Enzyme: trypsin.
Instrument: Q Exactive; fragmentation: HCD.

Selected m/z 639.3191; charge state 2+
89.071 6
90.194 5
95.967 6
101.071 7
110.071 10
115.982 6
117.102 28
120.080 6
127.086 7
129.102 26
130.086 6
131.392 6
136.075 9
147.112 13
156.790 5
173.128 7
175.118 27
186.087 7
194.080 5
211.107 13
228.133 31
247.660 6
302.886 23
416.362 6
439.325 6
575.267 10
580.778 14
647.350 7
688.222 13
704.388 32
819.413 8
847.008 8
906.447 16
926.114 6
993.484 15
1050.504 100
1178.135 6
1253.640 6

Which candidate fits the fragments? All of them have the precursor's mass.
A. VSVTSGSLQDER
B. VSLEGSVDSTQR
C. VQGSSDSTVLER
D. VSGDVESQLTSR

Select C (VQGSSDSTVLER). Matched fragment ions of the b and y series: 1 for A, 1 for B, 7 for C and 1 for D.

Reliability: near certain
Interpreted peaks: 175.118 y1, 704.388 y6, 819.413 y7, 906.447 y8, 993.484 y9, 1050.504 y10, 228.133 b2, 580.778 y11-18^2+, 211.107 b2-17, 186.087 int. QG, 101.071 immonium Q